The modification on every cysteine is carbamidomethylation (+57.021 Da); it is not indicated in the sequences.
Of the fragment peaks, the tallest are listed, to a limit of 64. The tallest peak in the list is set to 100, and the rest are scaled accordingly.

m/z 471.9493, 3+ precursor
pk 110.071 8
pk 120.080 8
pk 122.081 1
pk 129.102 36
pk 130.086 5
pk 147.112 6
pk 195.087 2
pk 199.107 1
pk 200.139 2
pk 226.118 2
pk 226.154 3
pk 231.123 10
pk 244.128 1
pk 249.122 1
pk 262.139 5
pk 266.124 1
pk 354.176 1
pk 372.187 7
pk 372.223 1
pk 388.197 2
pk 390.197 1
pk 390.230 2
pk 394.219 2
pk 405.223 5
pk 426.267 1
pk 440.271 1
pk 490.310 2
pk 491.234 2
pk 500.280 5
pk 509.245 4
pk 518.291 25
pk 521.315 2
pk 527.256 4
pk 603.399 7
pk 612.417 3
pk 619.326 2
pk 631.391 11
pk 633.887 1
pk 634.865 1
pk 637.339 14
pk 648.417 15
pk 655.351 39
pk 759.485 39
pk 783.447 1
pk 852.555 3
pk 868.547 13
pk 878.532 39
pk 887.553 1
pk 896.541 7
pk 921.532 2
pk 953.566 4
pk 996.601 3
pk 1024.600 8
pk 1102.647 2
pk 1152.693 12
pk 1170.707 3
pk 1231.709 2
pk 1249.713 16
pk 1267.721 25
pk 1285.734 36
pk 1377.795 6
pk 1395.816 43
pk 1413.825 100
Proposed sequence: FTRILKHGAKDK (prob. 0.99)
Mods: none; Monoisotopic mass: 1412.8252 Da; Precursor mass error: +0.6 ppm; Bond coverage: 10 of 11; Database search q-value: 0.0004; Observed mass: 1412.826 Da; Residues the ladder does not order: none
Fragment ions:
| m/z | ion |
|---|---|
| 1413.825 | precursor |
| 655.351 | y6 |
| 878.532 | b7-H2O |
| 759.485 | b6 |
| 129.102 | y1-H2O |
| 1267.721 | b11 |
| 518.291 | y5 |
| 1249.713 | b11-H2O |
| 637.339 | y6-H2O |
| 868.547 | a7 |
| 1152.693 | b10 |
| 631.391 | b5 |
| 110.071 | imm(H) |
| 1024.600 | b9 |
| 120.080 | imm(F) |
| 603.399 | a5 |
| 896.541 | b7 |
| 372.187 | internal-GAKD |
| 147.112 | y1 |
| 130.086 | y1-NH3 |
| 500.280 | y5-H2O |
| 405.223 | b3 |
| 262.139 | y2 |
| 953.566 | b8 |
| 996.601 | a9 |
| 390.230 | y3 |
| 195.087 | internal-HG |
| 200.139 | internal-AK |
| 388.197 | b3-NH3 |
| 394.219 | internal-KHGA |
| 266.124 | internal-HGA |
| 244.128 | y2-H2O |
| 372.223 | y3-H2O |
| 783.447 | y7 |
| 633.887 | y11²⁺ |
| 249.122 | b2 |

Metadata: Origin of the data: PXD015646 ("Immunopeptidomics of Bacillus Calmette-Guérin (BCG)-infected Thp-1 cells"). Undigested sample; no protease applied. Acquired on Orbitrap Fusion Lumos.